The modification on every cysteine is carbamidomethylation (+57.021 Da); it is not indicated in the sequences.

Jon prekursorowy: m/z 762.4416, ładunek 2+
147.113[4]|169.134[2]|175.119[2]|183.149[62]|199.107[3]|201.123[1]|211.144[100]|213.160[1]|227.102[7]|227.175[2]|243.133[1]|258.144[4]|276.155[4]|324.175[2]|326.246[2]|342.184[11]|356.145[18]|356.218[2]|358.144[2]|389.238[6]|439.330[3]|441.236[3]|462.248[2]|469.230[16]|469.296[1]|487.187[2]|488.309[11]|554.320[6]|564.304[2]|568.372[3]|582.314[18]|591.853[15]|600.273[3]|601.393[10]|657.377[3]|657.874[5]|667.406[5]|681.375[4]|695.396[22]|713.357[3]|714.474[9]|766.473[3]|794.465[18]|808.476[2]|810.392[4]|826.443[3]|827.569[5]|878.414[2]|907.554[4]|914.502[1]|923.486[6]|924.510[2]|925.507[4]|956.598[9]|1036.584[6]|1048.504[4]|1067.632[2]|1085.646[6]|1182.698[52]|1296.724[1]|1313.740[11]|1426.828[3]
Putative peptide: PLMPEEILLVLEK - 99%
Modifications: none | Explained intensity: 84% | Backbone bonds with an ion: 12 of 12 | From protein: Transcriptional regulator (B9G79_04790, A0A1Z3N623) | Position in protein: 108-120 | Organism: Bdellovibrio bacteriovorus | Order not fixed by the main ion series: none
Fragment annotation:
- 147.113: y1
- 183.149: a2
- 199.107: int(PE-CO)
- 211.144: b2
- 213.160: int(LV)
- 227.102: int(PE)
- 227.175: int(IL)
- 243.133: int(EI)
- 258.144: y2-H2O
- 276.155: y2
- 324.175: b3-H2O
- 326.246: int(LLV)
- 342.184: b3
- 356.145: int(PEE)
- 356.218: int(EIL)
- 358.144: int(MPE)
- 389.238: y3
- 439.330: int(ILLV)
- 469.230: int(PEEI)
- 487.187: int(MPEE)
- 488.309: y4
- 582.314: int(PEEIL)
- 591.853: y10^2
- 601.393: y5
- 657.377: y11^2
- 657.874: y11^2 isotope
- 695.396: int(PEEILL)
- 714.474: y6
- 827.569: y7
- 923.486: b8
- 956.598: y8
- 1036.584: b9
- 1067.632: y9-H2O
- 1085.646: y9
- 1182.698: y10
- 1296.724: y11-NH3
- 1313.740: y11
- 1426.828: y12

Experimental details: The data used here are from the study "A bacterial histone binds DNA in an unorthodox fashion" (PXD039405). Sample details: organism: Bdellovibrio bacteriovorus; material: cells; extract: whole cell extract; method: Q Exactive, HCD, 120 min gradient. The digestion used trypsin. MS/MS fragmentation: HCD.